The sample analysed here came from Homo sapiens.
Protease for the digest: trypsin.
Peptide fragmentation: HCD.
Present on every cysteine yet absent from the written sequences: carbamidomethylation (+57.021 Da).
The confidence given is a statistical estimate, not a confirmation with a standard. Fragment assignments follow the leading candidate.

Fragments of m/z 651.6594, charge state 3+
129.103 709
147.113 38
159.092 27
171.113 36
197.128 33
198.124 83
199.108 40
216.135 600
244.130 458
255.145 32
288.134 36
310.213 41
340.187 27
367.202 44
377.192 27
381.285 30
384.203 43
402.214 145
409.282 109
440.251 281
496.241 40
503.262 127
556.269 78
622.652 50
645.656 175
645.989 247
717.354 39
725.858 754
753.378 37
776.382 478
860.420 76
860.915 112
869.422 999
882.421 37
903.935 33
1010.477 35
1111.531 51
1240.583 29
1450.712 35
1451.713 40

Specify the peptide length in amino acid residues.
16 residues long.

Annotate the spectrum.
{"y1-H2O": 129.103, "y1": 147.113, "imm(W)": 159.092, "b2-H2O": 198.124, "b2-NH3": 199.108, "b2": 216.135, "int(WT)": 288.134, "int(PLE)": 340.187, "y3": 367.202, "y6(2+)": 377.192, "b3-H2O": 384.203, "b3": 402.214, "y4": 496.241, "b4": 503.262, "y9(2+)": 556.269, "y15(3+)": 622.652, "p-H2O(3+)": 645.656, "p-NH3(3+)": 645.989, "y12(2+)": 725.858, "y6": 753.378, "y13(2+)": 776.382, "y14-H2O(2+)": 860.420, "y14-NH3(2+)": 860.915, "y14(2+)": 869.422, "y7": 882.421, "b15(2+)": 903.935, "y8": 1010.477, "y9": 1111.531, "y12": 1450.712, "y12 13C": 1451.713}

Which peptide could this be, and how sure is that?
{"SKWTPLETQEKEEGYK": "firm"}